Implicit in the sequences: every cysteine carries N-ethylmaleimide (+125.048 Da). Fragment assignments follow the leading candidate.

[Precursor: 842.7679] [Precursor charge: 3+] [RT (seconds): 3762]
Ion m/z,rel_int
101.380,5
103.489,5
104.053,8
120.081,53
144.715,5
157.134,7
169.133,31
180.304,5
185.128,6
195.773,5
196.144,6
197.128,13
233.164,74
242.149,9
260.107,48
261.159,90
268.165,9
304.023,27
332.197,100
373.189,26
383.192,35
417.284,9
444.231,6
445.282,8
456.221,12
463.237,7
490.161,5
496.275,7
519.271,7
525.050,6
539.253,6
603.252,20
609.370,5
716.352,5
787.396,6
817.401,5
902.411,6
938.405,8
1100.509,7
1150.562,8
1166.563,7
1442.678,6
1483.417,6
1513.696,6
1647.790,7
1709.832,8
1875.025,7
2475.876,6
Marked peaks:
* 456.221 = y4
* 603.252 = y5 +M(+15.99)
* 716.352 = y6 +I
* 1100.509 = y10
* 1442.678 = y13 +DIN
* 1513.696 = y14 +A
* 1709.832 = y16 +PV
* 261.159 = b2 +LF
* 332.197 = b3 +A
* 445.282 = b4 +I
* 1150.562 = y11-CH4SO
* 233.164 = a2
* 417.284 = a4
* 157.134 = AI-CO internal
* 169.133 = PV-CO internal
* 185.128 = AI internal
* 197.128 = PV internal
* 242.149 = QL internal
* 260.107 = MQ internal
* 268.165 = PVA internal
* 373.189 = IMQ internal
* 383.192 = PVAD internal
* 444.231 = AIMQ internal
* 463.237 = FAIM internal
* 496.275 = PVADI internal
* 104.053 = imm M
* 120.081 = imm F
Candidate sequences:
  LFAIMQLPVADINAQNAIM(+15.99)HDGK [high]
Calculated monoisotopic mass: 2525.2771 Da
Mass error: +1.9 ppm
Explained intensity: 81%
Backbone bonds with an ion: 10 of 22
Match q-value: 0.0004
Source protein: Glycine betaine/proline betaine-binding periplasmic protein (proX, P0AFM3)
Residues: 275-297
Protein's organism: Escherichia coli
Order taken from the database: L1-F2, M5-L7, P8-V9, D11-N13, A14-A17, H20-K23

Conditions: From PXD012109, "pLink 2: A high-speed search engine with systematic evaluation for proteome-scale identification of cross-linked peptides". The analysed material came from Escherichia coli. The sample: material: periplasmic proteins; medium: M9 medium; mixed: unlabeled and 15N-labeled cells; fraction: 7. The protein sample was treated with trypsin for digestion. MS/MS on Q Exactive, fragmentation by HCD.